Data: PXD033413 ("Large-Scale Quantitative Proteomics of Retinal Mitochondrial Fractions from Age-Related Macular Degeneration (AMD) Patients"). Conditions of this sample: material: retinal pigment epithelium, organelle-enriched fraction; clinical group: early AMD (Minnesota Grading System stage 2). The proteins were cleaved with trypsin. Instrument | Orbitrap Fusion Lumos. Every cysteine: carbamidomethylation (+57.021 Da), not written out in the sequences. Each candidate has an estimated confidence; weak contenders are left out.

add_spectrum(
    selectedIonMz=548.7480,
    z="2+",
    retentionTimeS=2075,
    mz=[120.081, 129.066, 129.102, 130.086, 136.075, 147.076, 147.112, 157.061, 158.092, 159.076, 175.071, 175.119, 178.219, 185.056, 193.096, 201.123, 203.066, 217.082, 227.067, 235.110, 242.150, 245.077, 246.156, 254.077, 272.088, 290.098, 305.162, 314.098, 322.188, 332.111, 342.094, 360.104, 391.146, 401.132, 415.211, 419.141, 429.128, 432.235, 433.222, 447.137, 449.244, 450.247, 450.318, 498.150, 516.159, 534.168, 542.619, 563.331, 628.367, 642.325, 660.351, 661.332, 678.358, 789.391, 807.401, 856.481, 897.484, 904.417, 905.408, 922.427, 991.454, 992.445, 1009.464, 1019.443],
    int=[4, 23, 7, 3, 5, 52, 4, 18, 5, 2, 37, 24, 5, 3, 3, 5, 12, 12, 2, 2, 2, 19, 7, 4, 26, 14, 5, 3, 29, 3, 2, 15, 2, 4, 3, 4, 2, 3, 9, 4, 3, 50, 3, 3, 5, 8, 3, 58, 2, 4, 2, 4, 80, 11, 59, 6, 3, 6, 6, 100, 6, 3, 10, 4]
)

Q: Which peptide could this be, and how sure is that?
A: {"SSDEDIQFR": "99%"}

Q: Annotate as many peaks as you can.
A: 120.08 imm. F; 147.08 a2; 157.06 b2-H2O; 158.09 y1-NH3; 175.07 b2; 175.12 y1; 185.06 internal SD-H2O; 203.07 internal SD; 217.08 internal DE-CO; 227.07 internal DE-H2O; 242.15 internal IQ; 245.08 internal DE; 272.09 b3-H2O; 290.10 b3; 305.16 y2-NH3; 314.10 internal SDE-H2O; 322.19 y2; 332.11 internal SDE; 342.09 internal DED-H2O; 360.10 internal DED; 391.15 a4; 401.13 b4-H2O; 419.14 b4; 432.24 y3-H2O; 433.22 y3-NH3; 447.14 internal SDED; 450.25 y3; 516.16 b5-H2O; 534.17 b5; 563.33 y4; 660.35 y5-H2O; 661.33 y5-NH3; 678.36 y5; 789.39 y6-H2O; 807.40 y6; 904.42 y7-H2O; 905.41 y7-NH3; 922.43 y7; 991.45 y8-H2O; 1009.46 y8